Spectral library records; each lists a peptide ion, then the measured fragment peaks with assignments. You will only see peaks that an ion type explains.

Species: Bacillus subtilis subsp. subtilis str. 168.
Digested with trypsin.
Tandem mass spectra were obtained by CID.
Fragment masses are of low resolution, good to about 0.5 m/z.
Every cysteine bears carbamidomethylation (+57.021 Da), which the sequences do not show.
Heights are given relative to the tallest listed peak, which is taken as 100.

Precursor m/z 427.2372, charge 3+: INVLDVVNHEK
211.08 [3] "b(2)-NH3+"
228.02 [15] "b(2)+"
313.79 [3] "y(5)++"
327.12 [5] "b(3)+"
363.04 [9] "y(6)++"
395.13 [7] "y(3)-H2O+"
420.69 [10] "y(7)++"
477.25 [31] "y(8)++"
526.82 [100] "y(9)++"
555.25 [2] "b(5)+"
583.85 [67] "y(10)++"
626.34 [4] "y(5)+"
840.52 [3] "y(7)+"
Match probability: 99%

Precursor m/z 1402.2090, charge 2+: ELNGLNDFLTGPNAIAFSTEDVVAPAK
485.37 [7] "y(5)+"
756.50 [6] "b(7)+"
886.44 [9] "b(8)-NH3+"
903.62 [9] "b(8)+"
929.60 [8] "y(9)+"
1016.75 [26] "y(10)+ or b(9)+"
1099.73 [8] "b(10)-H2O+"
1100.53 [9] "b(10)-NH3+"
1117.78 [6] "b(10)+"
1156.78 [14] "b(11)-H2O+"
1163.68 [25] "y(11)+"
1164.79 [13] "y(11)+ isotope"
1234.79 [66] "y(12)+"
1235.88 [20] "y(12)+ isotope"
1253.71 [7] "b(12)-H2O+"
1281.35 [6] "y(25)++"
1347.82 [10] "y(13)+"
1348.88 [6] "y(13)+ isotope"
1438.85 [6] "b(14)-H2O+"
1439.76 [9] "b(14)-NH3+"
1551.99 [14] "b(15)-H2O+"
1629.90 [42] "y(16)+"
1687.00 [100] "y(17)+"
1688.08 [46] "y(17)+ isotope"
1787.99 [62] "y(18)+"
1789.08 [39] "y(18)+ isotope"
1858.09 [7] "b(18)-NH3+"
1901.09 [27] "y(19)+"
1902.11 [25] "y(19)+ isotope"
Match probability: 99%

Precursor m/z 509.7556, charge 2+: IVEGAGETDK
185.11 [15] "a(2)+"
213.11 [23] "b(2)+"
262.15 [4] "y(2)+"
342.21 [7] "b(3)+"
363.16 [4] "y(3)+"
470.18 [5] "b(5)+"
474.28 [2] "y(4)-H2O+"
500.90 [36] "p-H2O++"
527.42 [3] "b(6)+"
549.32 [11] "y(5)+"
550.43 [2] "y(5)+ isotope"
620.29 [5] "y(6)+"
656.49 [8] "b(7)+"
657.49 [2] "b(7)+ isotope"
677.40 [28] "y(7)+"
678.51 [6] "y(7)+ isotope"
788.49 [5] "y(8)-H2O+"
806.44 [100] "y(8)+"
807.42 [28] "y(8)+ isotope"
905.57 [4] "y(9)+"
Match probability: 99%